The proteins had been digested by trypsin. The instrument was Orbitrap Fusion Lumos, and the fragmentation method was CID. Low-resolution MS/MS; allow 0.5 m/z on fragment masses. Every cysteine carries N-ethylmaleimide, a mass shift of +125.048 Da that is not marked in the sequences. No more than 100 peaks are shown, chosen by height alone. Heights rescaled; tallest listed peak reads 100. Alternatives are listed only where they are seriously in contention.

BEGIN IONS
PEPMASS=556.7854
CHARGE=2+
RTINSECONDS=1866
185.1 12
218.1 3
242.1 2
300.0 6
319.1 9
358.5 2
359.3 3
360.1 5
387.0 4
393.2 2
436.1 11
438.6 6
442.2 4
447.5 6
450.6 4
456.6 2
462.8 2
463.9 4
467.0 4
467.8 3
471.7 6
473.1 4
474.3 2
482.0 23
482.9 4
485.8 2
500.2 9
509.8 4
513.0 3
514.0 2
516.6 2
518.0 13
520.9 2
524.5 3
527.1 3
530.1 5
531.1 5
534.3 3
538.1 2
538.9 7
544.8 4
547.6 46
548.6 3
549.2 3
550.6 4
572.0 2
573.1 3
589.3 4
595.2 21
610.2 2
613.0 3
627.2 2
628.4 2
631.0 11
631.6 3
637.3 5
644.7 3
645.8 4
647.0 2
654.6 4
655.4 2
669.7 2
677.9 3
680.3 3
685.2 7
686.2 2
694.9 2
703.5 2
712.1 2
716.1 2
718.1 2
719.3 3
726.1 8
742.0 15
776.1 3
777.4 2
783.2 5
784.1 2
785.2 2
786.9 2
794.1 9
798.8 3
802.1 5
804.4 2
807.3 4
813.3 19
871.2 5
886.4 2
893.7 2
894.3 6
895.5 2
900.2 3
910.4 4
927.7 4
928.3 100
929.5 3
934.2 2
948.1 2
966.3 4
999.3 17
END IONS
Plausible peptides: {"IADSMLYTAK": 0.99}
Mods: none; Formula: C49H81N11O16S; Calculated mass: 1111.5583 Da; Precursor mass error: -1.9 ppm; Matched intensity: 55%
Explained peaks:
218.1,y2
319.1,y3
482.0,y4
595.2,y5
726.1,y6
813.3,y7
928.3,y8
999.3,y9
185.1,b2
300.0,b3
387.0,b4
518.0,b5
631.0,b6
794.1,b7
966.3,b9
910.4,y8-H2O
776.1,b7-H2O
500.2,y9++ or b5-H2O
547.6,prec-H2O++
482.9,y4 13C
929.5,y8 13C